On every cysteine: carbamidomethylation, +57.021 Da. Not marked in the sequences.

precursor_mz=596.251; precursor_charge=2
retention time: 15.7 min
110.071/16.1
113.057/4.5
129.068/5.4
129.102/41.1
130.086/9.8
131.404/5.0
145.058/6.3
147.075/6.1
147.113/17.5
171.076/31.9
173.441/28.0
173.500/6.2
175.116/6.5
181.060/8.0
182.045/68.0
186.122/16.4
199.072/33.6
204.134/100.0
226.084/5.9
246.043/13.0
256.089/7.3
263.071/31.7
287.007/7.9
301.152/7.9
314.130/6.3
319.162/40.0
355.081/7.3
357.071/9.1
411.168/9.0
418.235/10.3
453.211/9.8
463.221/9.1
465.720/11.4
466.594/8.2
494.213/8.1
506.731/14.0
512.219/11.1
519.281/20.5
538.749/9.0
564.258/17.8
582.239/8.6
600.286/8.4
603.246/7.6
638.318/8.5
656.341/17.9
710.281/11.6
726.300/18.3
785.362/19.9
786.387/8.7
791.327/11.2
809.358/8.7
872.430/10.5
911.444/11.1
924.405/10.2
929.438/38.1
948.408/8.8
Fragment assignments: 147.11 y1; 204.13 y2; 319.16 y3; 418.24 y4; 519.28 y5; 656.34 y6; 872.43 y8; 929.44 y9; 538.75 y10^2; 263.07 b2; 129.10 y1-18; 130.09 y1-17; 301.15 y3-18; 638.32 y6-18; 911.44 y9-18; 199.07 b2-64; 710.28 b7-64; 564.26 p-64^2; 411.17 internal GSEH; 453.21 internal HTVD; 110.07 immonium H
Candidate: DM(+15.99)GSEHTVDGK
Posterior probability: 0.99
PTMs: oxidation on M2
Monoisotopic mass: 1190.4874 Da
Matched intensity: 53%
Cleavages seen: 9 of 10
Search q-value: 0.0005
Measured neutral mass: 1190.487 Da
Order taken from the database: S4-E5

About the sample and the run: Source organism: Mus musculus. Sample details: material: cerebral cortex; treatment: naive (no nerve injury); fraction: 5. The digesting enzyme was trypsin. Peptides were fragmented with HCD and the spectra were recorded on Orbitrap Fusion.